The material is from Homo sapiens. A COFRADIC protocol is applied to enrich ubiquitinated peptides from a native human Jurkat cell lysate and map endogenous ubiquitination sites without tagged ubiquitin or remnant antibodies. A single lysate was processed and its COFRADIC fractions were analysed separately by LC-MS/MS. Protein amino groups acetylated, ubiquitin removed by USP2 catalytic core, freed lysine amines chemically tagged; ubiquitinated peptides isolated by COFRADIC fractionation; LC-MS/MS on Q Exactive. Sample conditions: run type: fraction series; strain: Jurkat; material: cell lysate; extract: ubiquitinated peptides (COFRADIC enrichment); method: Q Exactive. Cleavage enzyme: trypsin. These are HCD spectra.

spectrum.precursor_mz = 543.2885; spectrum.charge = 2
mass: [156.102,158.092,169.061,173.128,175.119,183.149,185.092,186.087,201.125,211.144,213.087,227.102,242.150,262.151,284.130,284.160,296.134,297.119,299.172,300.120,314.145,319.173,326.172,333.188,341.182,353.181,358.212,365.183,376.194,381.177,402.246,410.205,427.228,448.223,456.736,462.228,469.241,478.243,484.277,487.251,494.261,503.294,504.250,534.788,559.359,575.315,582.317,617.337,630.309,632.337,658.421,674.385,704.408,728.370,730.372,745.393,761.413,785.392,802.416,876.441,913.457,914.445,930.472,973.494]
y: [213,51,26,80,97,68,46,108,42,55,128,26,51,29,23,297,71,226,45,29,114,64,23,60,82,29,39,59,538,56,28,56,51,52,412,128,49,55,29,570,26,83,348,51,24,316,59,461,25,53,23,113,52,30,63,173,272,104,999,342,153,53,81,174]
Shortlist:
* (+42.01)-LQGQLQGGSR, 0.99
Chemical formula: C44H76N16O16
Share of listed intensity explained: 56%
Backbone bonds with an ion: 9 of 9
Organism: Homo sapiens
Measured neutral mass: 1084.562 Da
Fragment matches: 156.10: b1; 158.09: y1-NH3; 175.12: y1; 186.09: int QG; 242.15: int QL; 262.15: y2; 284.16: b2; 299.17: int GQL; 314.15: int QGQ; 319.17: y3; 341.18: b3; 376.19: y4; 427.23: int QGQL; 456.74: y9-H2O²⁺; 469.24: b4; 504.25: y5; 582.32: b5; 617.34: y6; 728.37: y7-NH3; 745.39: y7; 785.39: y8-NH3; 802.42: y8; 913.46: y9-NH3; 930.47: y9